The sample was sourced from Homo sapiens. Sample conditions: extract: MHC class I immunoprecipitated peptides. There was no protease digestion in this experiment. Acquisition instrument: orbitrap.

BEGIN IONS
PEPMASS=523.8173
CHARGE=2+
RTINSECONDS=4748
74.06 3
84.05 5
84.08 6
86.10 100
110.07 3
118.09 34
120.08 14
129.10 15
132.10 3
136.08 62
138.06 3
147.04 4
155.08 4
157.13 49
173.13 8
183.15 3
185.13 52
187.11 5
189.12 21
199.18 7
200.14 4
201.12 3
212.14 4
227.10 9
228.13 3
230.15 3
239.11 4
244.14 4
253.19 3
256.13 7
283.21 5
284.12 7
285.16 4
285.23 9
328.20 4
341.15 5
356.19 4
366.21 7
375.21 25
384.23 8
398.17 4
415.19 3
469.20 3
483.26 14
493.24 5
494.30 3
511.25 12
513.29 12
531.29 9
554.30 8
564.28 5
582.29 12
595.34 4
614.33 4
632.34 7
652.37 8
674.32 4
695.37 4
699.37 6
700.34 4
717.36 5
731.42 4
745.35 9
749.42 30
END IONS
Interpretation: ALLPGTKFTV, probability 0.99
Mods: none
Elemental formula: C50H83N11O13
Error: +2.7 ppm
Cleavages seen: 6 of 9
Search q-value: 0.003
Protein's organism: Homo sapiens
Observed mass: 1045.620 Da
Matched peaks:
- 74.06: immonium T
- 84.08: immonium K-NH3
- 86.10: immonium L/I
- 118.09: y1
- 120.08: immonium F
- 155.08: internal PG
- 157.13: a2
- 185.13: b2
- 201.12: y2-H2O
- 212.14: internal TK-H2O
- 230.15: internal TK
- 256.13: internal PGT
- 366.21: y7-H2O++
- 375.21: y7++
- 384.23: internal PGTK
- 494.30: y4
- 531.29: internal PGTKF
- 595.34: y5
- 632.34: internal PGTKFT
- 652.37: y6
- 731.42: y7-H2O
- 749.42: y7